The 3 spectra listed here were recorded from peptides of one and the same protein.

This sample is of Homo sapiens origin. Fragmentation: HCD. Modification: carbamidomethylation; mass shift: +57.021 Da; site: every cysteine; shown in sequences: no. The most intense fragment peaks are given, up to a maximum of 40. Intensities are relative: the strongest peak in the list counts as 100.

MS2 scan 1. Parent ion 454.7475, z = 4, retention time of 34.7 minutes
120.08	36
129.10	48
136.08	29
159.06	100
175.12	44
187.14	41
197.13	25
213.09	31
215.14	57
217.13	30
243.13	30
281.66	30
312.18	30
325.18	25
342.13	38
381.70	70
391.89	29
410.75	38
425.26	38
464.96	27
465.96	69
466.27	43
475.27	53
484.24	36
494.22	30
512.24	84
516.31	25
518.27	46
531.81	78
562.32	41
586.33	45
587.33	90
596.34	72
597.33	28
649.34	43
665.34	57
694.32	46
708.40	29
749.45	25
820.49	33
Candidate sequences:
1. PDEIGIELEATSKKSAK, probability 99%
Matched peaks:
120.08	36	?
129.10	48	y1-H2O
136.08	29	?
159.06	100	?
175.12	44	?
187.14	41	?
197.13	25	?
213.09	31	b2
215.14	57	?
217.13	30	?
243.13	30	?
281.66	30	?
312.18	30	?
325.18	25	?
342.13	38	b3
381.70	70	?
391.89	29	?
410.75	38	y8 2+
425.26	38	?
464.96	27	?
465.96	69	?
466.27	43	y9-H2O 2+
475.27	53	y9 2+
484.24	36	a5
494.22	30	b5-H2O
512.24	84	b5
516.31	25	?
518.27	46	?
531.81	78	y10 2+
562.32	41	?
586.33	45	?
587.33	90	y11-H2O 2+
596.34	72	y11 2+
597.33	28	?
649.34	43	?
665.34	57	?
694.32	46	?
708.40	29	?
749.45	25	y7
820.49	33	y8

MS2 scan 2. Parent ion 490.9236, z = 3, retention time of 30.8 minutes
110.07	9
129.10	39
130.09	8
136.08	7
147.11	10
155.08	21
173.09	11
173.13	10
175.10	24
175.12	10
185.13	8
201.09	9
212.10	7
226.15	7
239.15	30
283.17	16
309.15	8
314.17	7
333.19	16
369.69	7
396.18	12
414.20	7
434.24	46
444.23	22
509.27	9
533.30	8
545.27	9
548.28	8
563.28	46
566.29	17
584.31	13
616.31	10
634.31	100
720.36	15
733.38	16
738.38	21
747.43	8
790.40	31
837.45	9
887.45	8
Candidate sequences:
1. PGTASLGPGVAETGTR, probability 99%
Matched peaks:
110.07	9	?
129.10	39	?
130.09	8	?
136.08	7	?
147.11	10	?
155.08	21	b2
173.09	11	int(TA)
173.13	10	?
175.10	24	?
175.12	10	y1
185.13	8	?
201.09	9	int(AE)
212.10	7	int(GPG)
226.15	7	?
239.15	30	?
283.17	16	?
309.15	8	b4-H2O
314.17	7	?
333.19	16	y3
369.69	7	?
396.18	12	b5-H2O
414.20	7	b5
434.24	46	y4
444.23	22	y9 2+
509.27	9	b6-H2O
533.30	8	?
545.27	9	y5-H2O
548.28	8	?
563.28	46	y5
566.29	17	b7-H2O
584.31	13	?
616.31	10	y6-H2O
634.31	100	y6
720.36	15	b9-H2O
733.38	16	y7
738.38	21	b9
747.43	8	?
790.40	31	y8
837.45	9	b10
887.45	8	y9

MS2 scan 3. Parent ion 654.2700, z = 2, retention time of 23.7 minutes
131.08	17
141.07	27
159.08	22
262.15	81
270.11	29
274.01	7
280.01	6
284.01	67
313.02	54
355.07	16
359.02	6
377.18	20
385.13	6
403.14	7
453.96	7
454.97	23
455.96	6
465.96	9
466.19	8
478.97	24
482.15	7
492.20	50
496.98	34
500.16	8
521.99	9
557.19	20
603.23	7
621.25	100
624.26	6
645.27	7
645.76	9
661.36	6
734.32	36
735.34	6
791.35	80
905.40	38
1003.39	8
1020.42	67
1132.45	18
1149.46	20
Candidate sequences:
1. GTEDNGLEDDSR, probability 99%
Matched peaks:
131.08	17	a2
141.07	27	b2-H2O
159.08	22	b2
262.15	81	y2
270.11	29	b3-H2O
274.01	7	?
280.01	6	?
284.01	67	?
313.02	54	?
355.07	16	?
359.02	6	?
377.18	20	y3
385.13	6	b4-H2O
403.14	7	b4
453.96	7	?
454.97	23	?
455.96	6	?
465.96	9	?
466.19	8	?
478.97	24	?
482.15	7	?
492.20	50	y4
496.98	34	?
500.16	8	b5-NH3
521.99	9	?
557.19	20	b6-NH3
603.23	7	y5-H2O
621.25	100	y5
624.26	6	?
645.27	7	precursor-H2O 2+
645.76	9	precursor-NH3 2+
661.36	6	?
734.32	36	y6
735.34	6	?
791.35	80	y7
905.40	38	y8
1003.39	8	y9-NH3
1020.42	67	y9
1132.45	18	y10-NH3
1149.46	20	y10

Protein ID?
Scaffold attachment factor B2 (SAFB2, Q14151).

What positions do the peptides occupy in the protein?
PGTASLGPGVAETGTR (13-28), PDEIGIELEATSKKSAK (71-87), GTEDNGLEDDSR (99-110).

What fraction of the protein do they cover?
Residue count: 45 covered of 953 total (5%).